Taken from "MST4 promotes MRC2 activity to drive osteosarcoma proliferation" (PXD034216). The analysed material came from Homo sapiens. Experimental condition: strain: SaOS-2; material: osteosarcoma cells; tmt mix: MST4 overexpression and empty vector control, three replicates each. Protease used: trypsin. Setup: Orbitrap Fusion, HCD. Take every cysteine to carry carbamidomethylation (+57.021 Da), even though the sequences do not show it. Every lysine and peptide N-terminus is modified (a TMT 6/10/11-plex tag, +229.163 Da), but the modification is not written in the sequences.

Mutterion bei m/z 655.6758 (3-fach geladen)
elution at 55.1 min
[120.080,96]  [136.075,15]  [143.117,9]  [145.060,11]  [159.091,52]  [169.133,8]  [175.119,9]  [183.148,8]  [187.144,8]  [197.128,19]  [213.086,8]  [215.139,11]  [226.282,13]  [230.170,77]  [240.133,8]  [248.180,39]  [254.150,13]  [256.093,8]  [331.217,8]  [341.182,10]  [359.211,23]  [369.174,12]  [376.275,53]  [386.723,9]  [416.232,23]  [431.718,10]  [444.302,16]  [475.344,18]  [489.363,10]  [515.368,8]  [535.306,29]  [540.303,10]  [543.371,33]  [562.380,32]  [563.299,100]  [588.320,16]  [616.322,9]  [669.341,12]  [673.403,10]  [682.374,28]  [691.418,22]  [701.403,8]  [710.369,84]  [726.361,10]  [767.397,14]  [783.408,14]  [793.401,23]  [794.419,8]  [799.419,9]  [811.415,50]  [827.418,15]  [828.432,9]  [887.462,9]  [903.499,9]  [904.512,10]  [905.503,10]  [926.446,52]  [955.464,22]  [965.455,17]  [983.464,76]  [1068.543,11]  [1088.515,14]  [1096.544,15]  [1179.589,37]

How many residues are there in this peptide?
Number of residues: 12.

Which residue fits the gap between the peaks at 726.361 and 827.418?
That is a gap of 101.057, so it matches threonine (T) (residue mass 101.048).

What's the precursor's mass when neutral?
1964.006 Da; that is (m/z − 1.00728) times 3.

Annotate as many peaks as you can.
376.275  y1 +K
475.344  y2 +V
562.380  y3 +S
691.418  y4 +E
540.303  b2 +FY
669.341  b3 +E
726.361  b4 +G
827.418  b5 +T
1088.515  b7 +FN
673.403  y4-H2O
799.419  a5
120.080  F immonium
136.075  Y immonium
159.091  W immonium
230.170  intact tag

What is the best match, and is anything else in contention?
FYEGTFNWESVK
Confidence in the match: 99%
Alternative assignments: none found

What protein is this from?
Rho GTPase-activating protein 18 (ARHGAP18, Q8N392), residues 384 to 395.